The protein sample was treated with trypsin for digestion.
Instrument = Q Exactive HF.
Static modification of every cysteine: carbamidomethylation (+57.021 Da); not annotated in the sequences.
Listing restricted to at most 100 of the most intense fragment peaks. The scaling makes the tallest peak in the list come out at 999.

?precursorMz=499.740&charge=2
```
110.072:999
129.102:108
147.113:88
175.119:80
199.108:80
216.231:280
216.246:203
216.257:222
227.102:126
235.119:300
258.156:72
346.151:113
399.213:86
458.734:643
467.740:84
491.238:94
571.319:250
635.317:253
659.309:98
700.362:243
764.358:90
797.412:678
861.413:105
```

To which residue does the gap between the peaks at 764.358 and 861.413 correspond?
Delta = 97.055; match: proline (P) (residue mass 97.053).

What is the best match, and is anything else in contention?
HPEIAEM(+15.99)R, 99%

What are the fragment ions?
110.072  Imm-H
797.412  y7-CH4SO
235.119  b2
635.317  y5
571.319  y5-CH4SO
700.362  y6-CH4SO
346.151  b3-H2O
861.413  y7
659.309  b6-H2O
764.358  y6
467.740  precursor-CH4SO++
175.119  y1
258.156  y2-CH4SO

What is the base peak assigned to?
m/z 110.072 is identified as Imm-H, representing the immonium ion of histidine.